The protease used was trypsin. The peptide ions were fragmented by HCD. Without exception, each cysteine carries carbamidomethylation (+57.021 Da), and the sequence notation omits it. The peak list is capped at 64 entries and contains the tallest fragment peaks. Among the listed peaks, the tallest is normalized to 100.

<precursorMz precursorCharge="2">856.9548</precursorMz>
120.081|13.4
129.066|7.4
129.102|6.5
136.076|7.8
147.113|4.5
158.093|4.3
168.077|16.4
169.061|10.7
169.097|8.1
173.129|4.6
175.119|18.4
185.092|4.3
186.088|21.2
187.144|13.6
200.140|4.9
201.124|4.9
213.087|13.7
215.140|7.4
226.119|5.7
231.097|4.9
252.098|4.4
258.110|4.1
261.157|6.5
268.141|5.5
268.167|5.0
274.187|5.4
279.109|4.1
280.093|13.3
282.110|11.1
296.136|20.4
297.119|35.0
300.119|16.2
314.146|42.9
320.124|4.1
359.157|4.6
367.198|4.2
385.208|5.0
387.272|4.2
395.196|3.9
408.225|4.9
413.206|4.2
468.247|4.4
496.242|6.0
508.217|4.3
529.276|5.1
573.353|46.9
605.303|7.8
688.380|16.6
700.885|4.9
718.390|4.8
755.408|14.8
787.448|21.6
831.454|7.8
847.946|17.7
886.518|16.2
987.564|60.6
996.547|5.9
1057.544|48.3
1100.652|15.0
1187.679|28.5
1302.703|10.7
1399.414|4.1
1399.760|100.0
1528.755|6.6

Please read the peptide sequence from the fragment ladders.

The precursor at m/z 856.9548, charge 2+, has a neutral mass of 1711.895 Da.

From a start of water plus a proton (19.018), the y ions read from the C-terminal end:
y1 175.119: +156.101 = R
y2 274.187: +99.068 = V
y3 387.272: +113.085 = L/I
y4 573.353: +186.081 = W
y5 688.380: +115.027 = D
y6 787.448: +99.068 = V
y7 886.518: +99.070 = V
y8 987.564: +101.046 = T
y9 1100.652: +113.088 = L/I
y10 1187.679: +87.027 = S
y11 1302.703: +115.024 = D
y12 1399.760: +97.057 = P
From the last y ion up to MH+: 313.14 = unidentified residues

b ladder, starting at 1.007 for a proton, read from the N-terminus:
b2 186.088: +185.081 = a gap (could be A + N, or G + Q, in either order)
b3 314.146: +128.058 = Q

Combined: <185.081>QPDSLTVVDWLVR. These steps give only the mass of each gap. Read L as L or I.

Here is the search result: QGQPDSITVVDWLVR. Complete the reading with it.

The gap of 185.081 is QG, calculated 185.080.
Calculated mass 1711.889 Da; observed 1711.895 Da.

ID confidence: confident
Ions assigned: 158.093 [a2]; 168.077 [b2-H2O]; 169.061 [b2-NH3]; 173.129 [internal SI-CO]; 175.119 [y1]; 185.092 [internal PD-CO]; 186.088 [b2]; 187.144 [internal IT-CO]; 201.124 [internal SI]; 213.087 [internal PD]; 215.140 [internal IT]; 226.119 [internal QP]; 274.187 [y2]; 282.110 [internal PDS-H2O]; 296.136 [b3-H2O]; 297.119 [b3-NH3]; 300.119 [internal PDS]; 314.146 [b3]; 387.272 [y3]; 413.206 [internal PDSI]; 508.217 [b5-H2O]; 573.353 [y4]; 688.380 [y5]; 755.408 [y13-H2O(2+)]; 787.448 [y6]; 847.946 [precursor-H2O(2+)]; 886.518 [y7]; 987.564 [y8]; 1100.652 [y9]; 1187.679 [y10]; 1302.703 [y11]; 1399.760 [y12]